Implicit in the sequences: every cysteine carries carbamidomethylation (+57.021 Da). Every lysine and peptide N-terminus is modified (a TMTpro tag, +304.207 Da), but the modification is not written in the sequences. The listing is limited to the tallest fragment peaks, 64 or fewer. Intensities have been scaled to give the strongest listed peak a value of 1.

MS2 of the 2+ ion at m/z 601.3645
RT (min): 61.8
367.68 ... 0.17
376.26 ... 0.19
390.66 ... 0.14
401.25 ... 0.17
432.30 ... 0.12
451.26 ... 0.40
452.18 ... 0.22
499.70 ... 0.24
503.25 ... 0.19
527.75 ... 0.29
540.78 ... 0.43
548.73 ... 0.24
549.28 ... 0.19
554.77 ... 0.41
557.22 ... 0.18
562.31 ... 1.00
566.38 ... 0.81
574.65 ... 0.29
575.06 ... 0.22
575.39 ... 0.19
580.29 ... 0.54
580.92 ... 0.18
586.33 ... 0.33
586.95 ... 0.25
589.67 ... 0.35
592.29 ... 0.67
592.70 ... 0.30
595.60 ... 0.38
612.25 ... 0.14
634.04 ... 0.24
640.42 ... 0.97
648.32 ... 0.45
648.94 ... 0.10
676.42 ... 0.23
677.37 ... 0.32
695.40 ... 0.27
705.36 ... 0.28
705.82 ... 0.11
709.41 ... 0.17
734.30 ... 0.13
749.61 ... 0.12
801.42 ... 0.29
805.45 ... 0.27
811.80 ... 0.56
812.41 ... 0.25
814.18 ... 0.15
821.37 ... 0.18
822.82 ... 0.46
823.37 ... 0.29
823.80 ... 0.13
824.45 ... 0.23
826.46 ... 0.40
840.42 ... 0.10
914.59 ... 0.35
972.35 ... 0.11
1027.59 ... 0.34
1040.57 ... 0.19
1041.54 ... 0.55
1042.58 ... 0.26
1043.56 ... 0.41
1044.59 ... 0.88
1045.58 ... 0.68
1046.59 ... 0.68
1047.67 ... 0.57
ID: AGEPAALLR
Certainty: 99%
Modified residues: only the fixed ones | Elemental formula: C47[13C]7H93N13[15N]2O15 | Mass error: -0.6 ppm | Matched intensity: 21% | Taxon: Streptomyces formicae | Neutral mass: 1200.714 Da
Ion assignments: 376.26 = b(1) | 401.25 = y(3) | 562.31 = b(3) | 592.29 = precursor-H2O^2+ | 640.42 = y(6) | 801.42 = b(6) | 826.46 = y(8) | 914.59 = b(7) | 1027.59 = b(8)

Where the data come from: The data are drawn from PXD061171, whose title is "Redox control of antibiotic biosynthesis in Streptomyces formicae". Species: Streptomyces formicae. Recorded for this sample: material: whole-cell biomass; medium: SFM agar; time: 5 days growth. The peptides result from digestion with trypsin. Recorded with CID fragmentation (instrument: Orbitrap Eclipse). Fragment tolerance: 0.5 m/z.